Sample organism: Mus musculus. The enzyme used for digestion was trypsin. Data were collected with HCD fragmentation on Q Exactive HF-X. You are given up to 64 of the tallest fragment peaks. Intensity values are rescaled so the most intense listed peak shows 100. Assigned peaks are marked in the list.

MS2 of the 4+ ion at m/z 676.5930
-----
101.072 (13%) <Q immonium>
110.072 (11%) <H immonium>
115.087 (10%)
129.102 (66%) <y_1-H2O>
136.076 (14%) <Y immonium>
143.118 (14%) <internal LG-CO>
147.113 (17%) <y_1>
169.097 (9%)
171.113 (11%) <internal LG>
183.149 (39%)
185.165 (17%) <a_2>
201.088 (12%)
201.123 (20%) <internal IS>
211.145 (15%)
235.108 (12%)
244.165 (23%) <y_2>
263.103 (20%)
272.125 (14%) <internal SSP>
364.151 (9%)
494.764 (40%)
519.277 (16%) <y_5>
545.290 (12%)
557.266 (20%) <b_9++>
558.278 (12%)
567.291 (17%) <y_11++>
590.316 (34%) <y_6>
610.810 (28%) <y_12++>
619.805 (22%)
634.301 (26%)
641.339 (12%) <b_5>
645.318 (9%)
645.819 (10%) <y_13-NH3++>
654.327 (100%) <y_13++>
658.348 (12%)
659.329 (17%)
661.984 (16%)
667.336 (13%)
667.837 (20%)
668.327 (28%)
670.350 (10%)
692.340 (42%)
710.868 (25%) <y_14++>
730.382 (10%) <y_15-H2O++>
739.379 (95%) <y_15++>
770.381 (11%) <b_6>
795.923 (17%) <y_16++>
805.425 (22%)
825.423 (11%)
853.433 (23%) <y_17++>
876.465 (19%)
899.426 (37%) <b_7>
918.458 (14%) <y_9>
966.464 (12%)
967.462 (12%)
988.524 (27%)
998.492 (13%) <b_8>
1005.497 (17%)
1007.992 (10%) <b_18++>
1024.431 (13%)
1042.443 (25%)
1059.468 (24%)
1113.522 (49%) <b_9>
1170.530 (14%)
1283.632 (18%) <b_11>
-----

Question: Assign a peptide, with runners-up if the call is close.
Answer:
#1 VIQHYEEVDLGISSSKDNVATSSPK | very high, 99%

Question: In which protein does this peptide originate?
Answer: Breast carcinoma-amplified sequence 1 homolog (Bcas1, Q80YN3), residues 44 to 68.

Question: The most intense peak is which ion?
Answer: m/z 654.327 is due to y_13++, that is, the last 13 residues (SSSKDNVATSSPK), charge 2+.

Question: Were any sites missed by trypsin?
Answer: 1 left uncut: after K16.

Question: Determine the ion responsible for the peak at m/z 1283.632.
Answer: The signal at m/z 1283.632 is annotated b_11: the first 11 residues (VIQHYEEVDLG), charge 1+.